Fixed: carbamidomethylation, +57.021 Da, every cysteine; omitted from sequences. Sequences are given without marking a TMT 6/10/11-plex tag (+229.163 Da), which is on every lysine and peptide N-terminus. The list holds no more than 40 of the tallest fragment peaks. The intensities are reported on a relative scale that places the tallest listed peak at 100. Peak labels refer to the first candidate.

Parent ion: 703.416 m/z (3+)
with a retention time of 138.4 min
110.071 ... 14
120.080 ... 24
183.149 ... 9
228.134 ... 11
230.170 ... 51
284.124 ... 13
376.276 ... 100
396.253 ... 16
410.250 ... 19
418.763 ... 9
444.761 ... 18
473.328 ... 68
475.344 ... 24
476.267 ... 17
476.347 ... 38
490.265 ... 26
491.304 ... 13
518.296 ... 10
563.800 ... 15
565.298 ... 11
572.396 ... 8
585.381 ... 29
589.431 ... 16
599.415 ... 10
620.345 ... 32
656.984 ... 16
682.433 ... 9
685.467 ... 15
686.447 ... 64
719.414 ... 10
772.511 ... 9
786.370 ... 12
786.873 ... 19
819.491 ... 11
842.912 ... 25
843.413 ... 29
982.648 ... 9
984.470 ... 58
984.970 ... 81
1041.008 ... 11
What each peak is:
- 376.28: y1 +K
- 473.33: y2 +P
- 572.40: y3 +V
- 772.51: y5 +SL
- 982.65: y7 +PL
- 585.38: b3 +LLE
- 682.43: b4 +P
- 819.49: b5 +H
- 410.25: b5^2+
- 490.27: b6^2+ +C
- 563.80: b7^2+ +F
- 110.07: immonium H
- 120.08: immonium F
- 230.17: tag ion
First choice: LLEPHCFPLSLVPK, 99%
Modifications: only the fixed ones
Bonds covered: 9 of 13
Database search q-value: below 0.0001
Taxon: Felis catus
Observed mass: 2107.226 Da
Order not fixed by the main ion series: L1-E3, P8-L9, S10-L11

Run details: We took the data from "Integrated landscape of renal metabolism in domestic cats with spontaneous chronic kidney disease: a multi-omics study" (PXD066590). Organism of origin: Felis catus. Sample details: material: kidney medulla. The proteins had been digested by trypsin. What were the spectra measured on? Orbitrap Fusion Lumos.